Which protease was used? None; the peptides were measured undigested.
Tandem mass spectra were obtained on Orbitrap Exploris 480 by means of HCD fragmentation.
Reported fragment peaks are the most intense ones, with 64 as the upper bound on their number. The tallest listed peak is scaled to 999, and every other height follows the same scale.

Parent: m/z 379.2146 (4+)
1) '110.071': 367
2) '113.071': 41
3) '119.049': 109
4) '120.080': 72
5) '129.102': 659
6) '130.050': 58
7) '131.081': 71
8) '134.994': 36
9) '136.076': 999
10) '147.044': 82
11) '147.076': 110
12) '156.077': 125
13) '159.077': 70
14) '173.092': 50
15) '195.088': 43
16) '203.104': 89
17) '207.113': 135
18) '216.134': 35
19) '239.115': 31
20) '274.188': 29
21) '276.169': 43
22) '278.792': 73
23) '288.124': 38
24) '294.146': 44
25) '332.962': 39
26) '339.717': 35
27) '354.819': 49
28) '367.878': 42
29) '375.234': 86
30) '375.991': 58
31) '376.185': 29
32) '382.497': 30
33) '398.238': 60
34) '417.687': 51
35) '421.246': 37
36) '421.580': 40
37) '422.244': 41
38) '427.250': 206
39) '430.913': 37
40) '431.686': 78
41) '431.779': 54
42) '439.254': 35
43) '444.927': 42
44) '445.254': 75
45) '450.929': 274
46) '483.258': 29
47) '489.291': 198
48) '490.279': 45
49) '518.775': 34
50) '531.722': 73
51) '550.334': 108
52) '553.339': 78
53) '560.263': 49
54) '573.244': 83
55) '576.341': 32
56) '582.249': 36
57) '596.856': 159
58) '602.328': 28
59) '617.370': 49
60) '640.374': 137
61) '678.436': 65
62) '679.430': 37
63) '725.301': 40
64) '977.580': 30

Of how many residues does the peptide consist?
Peptide length = 13 residues.

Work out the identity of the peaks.
y1 +Q (147.076); y2 +F (294.146); y3 +K (422.244); y4 +K (550.334); y5 +K (678.436); y5^2 (339.717); y7^2 +AI (431.779); y8 +D (977.580); y8^2 (489.291); y9^2 +K (553.339); y10^2 +S (596.856); y10^3 (398.238); y11^2 +S (640.374); y11^3 (427.250); y12^3 +A (450.929); y1-17 (130.050); a2 (207.113); internal AS-28 (131.081); internal AS (159.077); internal SK (216.134); internal KF (276.169); imm F (120.080); imm Y (136.076)

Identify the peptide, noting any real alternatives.
YASSKDAIKKKFQ (99%)

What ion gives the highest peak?
The ion at m/z 136.076 is imm Y, corresponding to the immonium ion of tyrosine.